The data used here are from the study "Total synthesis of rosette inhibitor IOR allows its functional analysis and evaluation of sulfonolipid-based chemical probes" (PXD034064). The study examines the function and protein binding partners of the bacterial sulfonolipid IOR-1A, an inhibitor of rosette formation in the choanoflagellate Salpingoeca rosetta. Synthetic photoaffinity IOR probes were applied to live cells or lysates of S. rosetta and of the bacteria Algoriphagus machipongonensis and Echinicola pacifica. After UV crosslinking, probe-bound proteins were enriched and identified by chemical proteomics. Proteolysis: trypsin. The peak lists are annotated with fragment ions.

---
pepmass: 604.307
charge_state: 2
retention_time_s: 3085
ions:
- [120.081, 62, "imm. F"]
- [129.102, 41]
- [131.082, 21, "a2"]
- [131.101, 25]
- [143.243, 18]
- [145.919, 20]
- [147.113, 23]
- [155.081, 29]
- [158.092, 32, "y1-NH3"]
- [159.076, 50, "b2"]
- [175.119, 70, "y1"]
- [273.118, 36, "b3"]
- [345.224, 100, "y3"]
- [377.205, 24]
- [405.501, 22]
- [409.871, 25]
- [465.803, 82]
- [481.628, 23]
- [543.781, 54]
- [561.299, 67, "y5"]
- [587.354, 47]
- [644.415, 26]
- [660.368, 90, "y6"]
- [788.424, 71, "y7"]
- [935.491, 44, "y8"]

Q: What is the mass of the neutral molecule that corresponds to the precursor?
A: 1206.599 Da, found by subtracting 1.00728 from the m/z and multiplying the difference by 2.

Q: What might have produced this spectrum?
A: TGNFQVTDLGR (confident, 99%)

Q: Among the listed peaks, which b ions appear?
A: b2 and b3.

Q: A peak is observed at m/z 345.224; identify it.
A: The peak at m/z 345.224 is assigned to y3, which represents the last 3 residues (LGR), charge 1+.